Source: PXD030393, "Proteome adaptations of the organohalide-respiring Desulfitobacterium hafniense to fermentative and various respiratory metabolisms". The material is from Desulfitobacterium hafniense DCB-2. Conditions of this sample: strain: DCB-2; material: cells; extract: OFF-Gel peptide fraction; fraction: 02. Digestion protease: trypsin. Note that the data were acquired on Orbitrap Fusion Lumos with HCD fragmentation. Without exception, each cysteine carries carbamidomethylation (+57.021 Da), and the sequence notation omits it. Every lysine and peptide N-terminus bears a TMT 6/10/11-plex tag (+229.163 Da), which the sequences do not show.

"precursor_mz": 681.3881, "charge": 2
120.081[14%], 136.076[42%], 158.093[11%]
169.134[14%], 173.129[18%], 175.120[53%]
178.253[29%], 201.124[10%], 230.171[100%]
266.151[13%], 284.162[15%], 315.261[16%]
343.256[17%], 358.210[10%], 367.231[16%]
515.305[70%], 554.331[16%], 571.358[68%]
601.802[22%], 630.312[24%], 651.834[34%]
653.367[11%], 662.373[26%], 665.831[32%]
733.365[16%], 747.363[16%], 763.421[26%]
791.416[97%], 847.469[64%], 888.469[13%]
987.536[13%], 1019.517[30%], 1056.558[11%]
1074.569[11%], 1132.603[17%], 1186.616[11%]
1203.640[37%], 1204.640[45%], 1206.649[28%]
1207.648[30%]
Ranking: {"LGDFEPVSIR": "near certain, 99%"}
Mods: only the fixed ones; Precursor error: +4.6 ppm; Matched intensity: 63%; Backbone bonds with an ion: 8 of 9; Protein: PSP1 domain protein (Dhaf_0062, B8FY26); Location: 171-180; Specificity: one end was not made by the enzyme; Residues whose order the peaks leave open: G2-D3
Identified fragments: imm(F) at 120.081, y1-NH3 at 158.093, internal-SI-CO at 173.129, y1 at 175.120, internal-SI at 201.124, whole tag at 230.171, internal-PVS-H2O at 266.151, internal-PVS at 284.162, a1 at 315.261, b1 at 343.256, y3-NH3 at 358.210, b3 at 515.305, y5-NH3 at 554.331, y5 at 571.358, b4 at 662.373, a5 at 763.421, b5 at 791.416, y7 at 847.469, b6 at 888.469, b7 at 987.536, y9 at 1019.517, b8-H2O at 1056.558, b8 at 1074.569